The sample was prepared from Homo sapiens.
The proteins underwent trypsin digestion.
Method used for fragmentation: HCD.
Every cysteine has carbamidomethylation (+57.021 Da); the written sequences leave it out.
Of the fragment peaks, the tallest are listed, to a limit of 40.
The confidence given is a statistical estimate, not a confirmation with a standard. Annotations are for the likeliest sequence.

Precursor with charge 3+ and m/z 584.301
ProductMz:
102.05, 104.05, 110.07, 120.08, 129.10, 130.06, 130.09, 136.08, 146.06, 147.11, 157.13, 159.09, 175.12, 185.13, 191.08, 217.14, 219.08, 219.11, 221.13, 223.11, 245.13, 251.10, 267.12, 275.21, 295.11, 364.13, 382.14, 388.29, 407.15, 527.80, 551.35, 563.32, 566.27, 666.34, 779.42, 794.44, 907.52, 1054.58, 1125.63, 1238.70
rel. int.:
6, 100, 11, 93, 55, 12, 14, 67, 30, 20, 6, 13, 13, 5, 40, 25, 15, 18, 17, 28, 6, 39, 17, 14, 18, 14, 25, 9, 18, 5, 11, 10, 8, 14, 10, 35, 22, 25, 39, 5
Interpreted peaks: {"147.11": "y1 +K", "275.21": "y2 +K", "388.29": "y3 +L", "551.35": "y4 +Y", "794.44": "y6 +NE", "907.52": "y7 +I", "1054.58": "y8 +F", "527.80": "y8 2+", "1125.63": "y9 +A", "563.32": "y9 2+", "1238.70": "y10 +I", "219.08": "b2 +MS", "382.14": "b3 +Y", "129.10": "y1-H2O", "130.09": "y1-NH3", "364.13": "b3-H2O", "191.08": "a2", "157.13": "int IA-CO", "185.13": "int IA", "217.14": "int MI-CO", "219.11": "int AF", "223.11": "int SY-CO", "245.13": "int MI", "251.10": "int SY", "267.12": "int YM-CO", "295.11": "int YM", "407.15": "int NEY", "102.05": "immonium E", "104.05": "immonium M", "120.08": "immonium F", "136.08": "immonium Y"}
Top hit: MSYMIAFINEYLKK, 99%
Modifications: none
Elemental formula: C82H127N17O21S2
Calculated mass: 1749.8834 Da
Bonds covered: 11 of 13
Protein match: Dynein axonemal heavy chain 8 (DNAH8, Q96JB1)
Protein positions: 1095-1108
Neutral mass: 1749.881 Da